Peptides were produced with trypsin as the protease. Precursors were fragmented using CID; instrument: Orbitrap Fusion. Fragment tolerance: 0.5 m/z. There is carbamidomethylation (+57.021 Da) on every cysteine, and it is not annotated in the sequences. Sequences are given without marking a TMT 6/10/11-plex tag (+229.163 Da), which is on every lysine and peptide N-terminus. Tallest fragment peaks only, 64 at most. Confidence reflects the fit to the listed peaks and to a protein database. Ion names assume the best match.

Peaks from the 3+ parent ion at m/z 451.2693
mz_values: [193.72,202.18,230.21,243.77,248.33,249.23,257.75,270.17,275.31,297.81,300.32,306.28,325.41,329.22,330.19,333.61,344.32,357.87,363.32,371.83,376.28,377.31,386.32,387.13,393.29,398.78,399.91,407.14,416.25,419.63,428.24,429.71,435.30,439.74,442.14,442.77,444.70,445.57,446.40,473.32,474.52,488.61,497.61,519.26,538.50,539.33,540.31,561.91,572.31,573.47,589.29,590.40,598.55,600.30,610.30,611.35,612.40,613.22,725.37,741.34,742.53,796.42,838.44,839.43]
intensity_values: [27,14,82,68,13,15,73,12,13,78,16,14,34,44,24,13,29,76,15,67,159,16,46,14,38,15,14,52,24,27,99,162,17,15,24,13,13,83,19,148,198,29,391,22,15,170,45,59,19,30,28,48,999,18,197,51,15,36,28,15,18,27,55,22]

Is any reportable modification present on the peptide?
No, nothing to report.

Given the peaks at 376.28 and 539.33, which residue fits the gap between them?
For a gap of 163.05, the match is tyrosine (Y), with residue mass 163.06.

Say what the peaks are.
376.28: y1, 539.33: y2, 610.30: y3, 838.44: y5, 419.63: y5++, 386.32: b1, 193.72: b1++, 257.75: b2++, 407.14: b5++, 725.37: b4-NH3, 796.42: b5-NH3, 445.57: precursor-H2O+++, 377.31: y1 13C, 387.13: b1 13C, 540.31: y2 13C, 839.43: y5 13C

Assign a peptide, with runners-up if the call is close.
RQPMAYK (0.99)